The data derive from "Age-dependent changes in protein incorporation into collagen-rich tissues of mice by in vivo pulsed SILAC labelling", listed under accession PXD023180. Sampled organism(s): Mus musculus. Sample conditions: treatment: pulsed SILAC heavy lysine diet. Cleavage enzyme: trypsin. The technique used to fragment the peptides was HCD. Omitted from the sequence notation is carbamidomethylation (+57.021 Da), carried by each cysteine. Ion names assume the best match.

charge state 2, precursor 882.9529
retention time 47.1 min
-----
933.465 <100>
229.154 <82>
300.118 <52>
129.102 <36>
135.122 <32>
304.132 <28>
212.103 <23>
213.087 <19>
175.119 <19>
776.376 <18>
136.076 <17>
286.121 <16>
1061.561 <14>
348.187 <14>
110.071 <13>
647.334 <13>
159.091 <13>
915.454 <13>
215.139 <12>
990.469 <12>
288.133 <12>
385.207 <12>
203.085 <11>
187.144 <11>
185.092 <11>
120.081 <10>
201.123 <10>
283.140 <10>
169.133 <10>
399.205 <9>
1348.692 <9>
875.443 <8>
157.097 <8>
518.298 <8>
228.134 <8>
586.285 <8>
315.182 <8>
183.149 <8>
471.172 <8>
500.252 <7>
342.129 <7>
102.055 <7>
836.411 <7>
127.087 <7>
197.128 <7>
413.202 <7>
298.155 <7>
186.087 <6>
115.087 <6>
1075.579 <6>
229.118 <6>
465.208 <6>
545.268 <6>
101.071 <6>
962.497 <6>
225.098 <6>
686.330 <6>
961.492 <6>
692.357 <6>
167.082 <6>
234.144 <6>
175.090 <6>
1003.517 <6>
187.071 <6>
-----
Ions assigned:
mz,ion
234.144,y2
348.187,y4
836.411,y8
933.465,y9
1061.561,y10
1348.692,y12
203.085,b2
304.132,b3
129.102,y1-H2O
915.454,y9-H2O
286.121,b3-H2O
399.205,b4-H2O
500.252,b5-H2O
686.330,b6-H2O
175.090,a2
586.285,internal-PPLYD
136.076,Imm-Y
159.091,Imm-W
Peptide: AMTITWKPPLYDGGSK (confidence 0.99)
Residues whose order the peaks leave open: A1-M2, T5-W6, P9-D12, S15-K16